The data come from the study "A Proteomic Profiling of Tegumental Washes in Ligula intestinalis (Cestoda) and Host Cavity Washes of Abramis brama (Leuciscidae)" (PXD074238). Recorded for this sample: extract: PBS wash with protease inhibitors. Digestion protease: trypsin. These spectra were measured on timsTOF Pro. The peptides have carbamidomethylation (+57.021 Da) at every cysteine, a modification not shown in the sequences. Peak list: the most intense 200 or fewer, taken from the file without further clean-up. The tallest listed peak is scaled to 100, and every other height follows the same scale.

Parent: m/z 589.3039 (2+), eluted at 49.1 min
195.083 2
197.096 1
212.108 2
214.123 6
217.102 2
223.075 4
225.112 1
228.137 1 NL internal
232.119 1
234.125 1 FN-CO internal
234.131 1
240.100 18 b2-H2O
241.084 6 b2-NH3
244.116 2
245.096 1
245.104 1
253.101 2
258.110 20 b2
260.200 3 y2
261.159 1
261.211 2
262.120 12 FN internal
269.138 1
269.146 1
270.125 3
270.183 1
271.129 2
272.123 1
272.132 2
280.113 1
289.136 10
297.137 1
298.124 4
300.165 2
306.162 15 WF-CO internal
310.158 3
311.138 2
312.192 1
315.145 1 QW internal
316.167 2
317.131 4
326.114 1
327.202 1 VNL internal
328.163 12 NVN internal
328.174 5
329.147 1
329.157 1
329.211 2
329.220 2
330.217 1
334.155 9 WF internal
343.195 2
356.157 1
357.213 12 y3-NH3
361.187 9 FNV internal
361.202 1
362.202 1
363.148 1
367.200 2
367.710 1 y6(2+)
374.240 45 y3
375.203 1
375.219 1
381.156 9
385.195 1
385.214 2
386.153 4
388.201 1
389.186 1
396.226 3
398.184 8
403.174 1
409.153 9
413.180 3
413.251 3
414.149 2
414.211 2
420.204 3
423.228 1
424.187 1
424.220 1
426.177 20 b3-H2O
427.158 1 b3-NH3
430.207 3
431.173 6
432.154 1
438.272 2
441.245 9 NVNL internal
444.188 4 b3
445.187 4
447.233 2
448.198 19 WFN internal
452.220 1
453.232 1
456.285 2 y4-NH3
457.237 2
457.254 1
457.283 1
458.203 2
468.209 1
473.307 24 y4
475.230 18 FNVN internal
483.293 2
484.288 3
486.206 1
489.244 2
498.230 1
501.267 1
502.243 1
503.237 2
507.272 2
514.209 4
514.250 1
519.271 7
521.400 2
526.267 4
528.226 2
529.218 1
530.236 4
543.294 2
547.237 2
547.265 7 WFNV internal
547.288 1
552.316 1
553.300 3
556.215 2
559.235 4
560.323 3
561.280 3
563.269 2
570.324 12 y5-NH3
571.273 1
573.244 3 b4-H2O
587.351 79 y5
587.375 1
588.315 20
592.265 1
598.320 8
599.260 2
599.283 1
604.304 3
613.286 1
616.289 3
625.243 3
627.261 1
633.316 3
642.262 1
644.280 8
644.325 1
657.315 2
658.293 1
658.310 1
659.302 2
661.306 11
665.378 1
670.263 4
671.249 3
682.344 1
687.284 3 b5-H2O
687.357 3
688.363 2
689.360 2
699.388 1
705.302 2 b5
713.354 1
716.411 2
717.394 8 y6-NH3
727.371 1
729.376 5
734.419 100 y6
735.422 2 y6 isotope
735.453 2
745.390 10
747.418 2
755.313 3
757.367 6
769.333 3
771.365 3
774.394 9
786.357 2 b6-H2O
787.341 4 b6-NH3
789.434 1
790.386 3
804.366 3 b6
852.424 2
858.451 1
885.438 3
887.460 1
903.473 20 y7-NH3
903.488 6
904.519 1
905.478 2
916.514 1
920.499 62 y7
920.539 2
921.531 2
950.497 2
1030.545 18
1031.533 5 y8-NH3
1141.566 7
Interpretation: EQWFNVNLK
How sure: 0.99
Other contenders: none close
Mods: none
Elemental formula: C55H80N14O15
Error: +0.4 ppm
Bonds covered: 6 of 8
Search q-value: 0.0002
Measured neutral mass: 1176.593 Da